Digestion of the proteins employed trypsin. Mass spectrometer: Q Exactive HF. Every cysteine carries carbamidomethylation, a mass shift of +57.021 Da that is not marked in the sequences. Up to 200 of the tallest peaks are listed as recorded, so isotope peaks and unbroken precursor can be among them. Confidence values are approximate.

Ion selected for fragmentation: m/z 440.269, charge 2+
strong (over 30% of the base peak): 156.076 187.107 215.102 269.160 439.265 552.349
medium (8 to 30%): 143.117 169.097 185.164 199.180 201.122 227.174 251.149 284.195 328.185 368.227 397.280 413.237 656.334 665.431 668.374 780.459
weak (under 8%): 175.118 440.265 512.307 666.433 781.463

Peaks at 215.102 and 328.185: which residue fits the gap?
That is a gap of 113.083, so it matches leucine or isoleucine (L/I) (residue mass 113.084).

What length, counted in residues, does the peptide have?
It has 8 residues.

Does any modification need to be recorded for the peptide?
Negative.

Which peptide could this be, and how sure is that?
1. VDLLAVLH | very high

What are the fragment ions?
156.076 → y1
187.107 → a2
199.180 → int. LL-CO
215.102 → b2
227.174 → int. LL
251.149 → y2-H2O
269.160 → y2
284.195 → int. LAV
328.185 → b3
368.227 → y3
397.280 → int. LLAV
413.237 → int. DLLA
440.265 → parent++
512.307 → b5
552.349 → y5
665.431 → y6
666.433 → y6 isotope
780.459 → y7
781.463 → y7 isotope

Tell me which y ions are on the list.
y1, y2, y3, y5, y6 and y7.

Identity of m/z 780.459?
The peak at m/z 780.459 is y7: the last 7 residues (DLLAVLH), charge 1+.

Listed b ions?
b2, b3 and b5.

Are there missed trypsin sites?
Zero.